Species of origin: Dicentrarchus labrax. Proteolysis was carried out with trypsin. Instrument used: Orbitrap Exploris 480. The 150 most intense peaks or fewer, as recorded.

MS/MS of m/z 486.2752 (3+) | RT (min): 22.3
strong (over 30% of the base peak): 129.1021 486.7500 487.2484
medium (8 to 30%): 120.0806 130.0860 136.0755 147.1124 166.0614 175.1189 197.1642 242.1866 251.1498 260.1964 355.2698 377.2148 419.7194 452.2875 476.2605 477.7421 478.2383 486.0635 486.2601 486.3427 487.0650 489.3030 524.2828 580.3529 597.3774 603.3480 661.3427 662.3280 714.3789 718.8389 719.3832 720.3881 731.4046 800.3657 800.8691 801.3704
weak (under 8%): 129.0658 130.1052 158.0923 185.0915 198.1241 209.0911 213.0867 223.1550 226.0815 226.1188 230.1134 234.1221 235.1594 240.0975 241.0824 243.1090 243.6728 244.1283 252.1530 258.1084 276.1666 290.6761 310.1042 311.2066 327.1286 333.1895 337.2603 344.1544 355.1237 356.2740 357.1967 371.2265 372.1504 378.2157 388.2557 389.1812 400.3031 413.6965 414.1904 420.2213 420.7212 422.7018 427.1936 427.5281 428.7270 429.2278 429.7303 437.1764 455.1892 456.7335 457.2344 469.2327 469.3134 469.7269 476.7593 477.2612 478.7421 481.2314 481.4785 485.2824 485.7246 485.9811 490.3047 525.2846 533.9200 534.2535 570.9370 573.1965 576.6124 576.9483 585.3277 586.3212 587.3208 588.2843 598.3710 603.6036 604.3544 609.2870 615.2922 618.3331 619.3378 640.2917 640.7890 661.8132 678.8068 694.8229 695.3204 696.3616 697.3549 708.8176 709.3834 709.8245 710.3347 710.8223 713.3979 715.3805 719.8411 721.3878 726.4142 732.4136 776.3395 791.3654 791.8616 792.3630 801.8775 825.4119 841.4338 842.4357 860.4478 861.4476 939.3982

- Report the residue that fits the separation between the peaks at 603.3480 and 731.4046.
  A gap of 128.0566 fits glutamine (Q), residue mass 128.0586.

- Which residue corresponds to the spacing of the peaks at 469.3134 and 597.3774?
  A difference of 128.0640 is observed; it matches glutamine (Q), residue mass 128.0586.

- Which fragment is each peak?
  147.1124 y1, 260.1964 y2, 388.2557 y3, 489.3030 y4, 603.3480 y5, 731.4046 y6, 860.4478 y7, 242.1866 b2, 355.2698 b3, 469.3134 b4, 235.1594 b4^2, 597.3774 b5, 726.4142 b6, 129.1021 y1-H2O, 130.0860 y1-NH3, 371.2265 y3-NH3, 586.3212 y5-NH3, 713.3979 y6-H2O, 714.3789 y6-NH3, 357.1967 y6-H2O^2, 842.4357 y7-H2O, 337.2603 b3-H2O, 452.2875 b4-NH3, 290.6761 b5-NH3^2, 709.3834 b6-NH3, 344.1544 internal-QNT, 372.1504 internal-NQE, 130.1052 y1-H2O 13C, 356.2740 b3 13C, 490.3047 y4 13C, 587.3208 y5-NH3 13C, 604.3544 y5 13C, 715.3805 y6-NH3 13C, 732.4136 y6 13C, 861.4476 y7 13C

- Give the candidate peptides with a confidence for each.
  KLLNQEQNTQIK - high, 99%

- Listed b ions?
  b2, b3, b4, b5 and b6.

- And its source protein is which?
  Vitellogenin domain-containing protein (pum2, A0A8C4GTF6), residues 546 to 557.